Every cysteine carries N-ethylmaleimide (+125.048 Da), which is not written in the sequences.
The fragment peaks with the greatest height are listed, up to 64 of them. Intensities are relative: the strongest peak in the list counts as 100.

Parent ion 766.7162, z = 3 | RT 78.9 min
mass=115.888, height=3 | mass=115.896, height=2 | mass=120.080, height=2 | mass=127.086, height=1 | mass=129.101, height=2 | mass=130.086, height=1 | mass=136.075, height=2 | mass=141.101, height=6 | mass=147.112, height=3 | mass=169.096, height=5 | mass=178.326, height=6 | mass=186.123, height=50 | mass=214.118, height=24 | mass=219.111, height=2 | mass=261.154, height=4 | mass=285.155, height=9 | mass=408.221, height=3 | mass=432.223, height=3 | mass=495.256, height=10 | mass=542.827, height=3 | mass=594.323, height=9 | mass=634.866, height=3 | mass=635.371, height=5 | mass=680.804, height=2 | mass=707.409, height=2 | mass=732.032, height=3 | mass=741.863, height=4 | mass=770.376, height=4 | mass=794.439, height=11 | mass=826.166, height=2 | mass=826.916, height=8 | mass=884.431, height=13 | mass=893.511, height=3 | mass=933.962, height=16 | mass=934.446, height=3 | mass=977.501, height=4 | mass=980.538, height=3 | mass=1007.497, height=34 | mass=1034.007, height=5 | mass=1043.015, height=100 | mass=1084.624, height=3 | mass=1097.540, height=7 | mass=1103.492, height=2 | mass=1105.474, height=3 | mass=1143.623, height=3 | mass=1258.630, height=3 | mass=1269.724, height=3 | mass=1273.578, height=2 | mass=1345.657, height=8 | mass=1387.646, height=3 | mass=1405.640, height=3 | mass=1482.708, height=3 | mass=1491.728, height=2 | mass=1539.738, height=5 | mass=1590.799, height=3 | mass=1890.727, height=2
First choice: NVAFVDIGHSDYSVSIVSFNK
Match confidence: 0.99
PTMs: none
Chemical formula: C104H156N26O33
Precursor error: -2.6 ppm
Matched intensity: 81%
Backbone bonds with an ion: 18 of 20
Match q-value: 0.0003
Neutral mass: 2297.127 Da
Order taken from the database: N1-V2, D11-Y12
Annotation: {"y1": 147.112, "y2": 261.154, "y3": 408.221, "y4": 495.256, "y5": 594.323, "y6": 707.409, "y7": 794.439, "y8": 893.511, "y9": 980.538, "y11": 1258.630, "y12": 1345.657, "y13": 1482.708, "y13++": 741.863, "y14": 1539.738, "y14++": 770.376, "y15++": 826.916, "y16++": 884.431, "y17++": 933.962, "y18++": 1007.497, "y19++": 1043.015, "b2": 214.118, "b3": 285.155, "b4": 432.223, "b13": 1405.640, "y1-H2O": 129.101, "y1-NH3": 130.086, "y19-H2O++": 1034.007, "a2": 186.123, "internal AF": 219.111, "immonium F": 120.080, "immonium Y": 136.075}

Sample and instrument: The study covers Yarrowia lipolytica and Rhodotorula toruloides. Sample conditions: strain: IFO0880; material: cells; method: label-free data-dependent acquisition, Orbitrap Fusion Lumos. Protease for the digest: trypsin. The fragmentation method was HCD.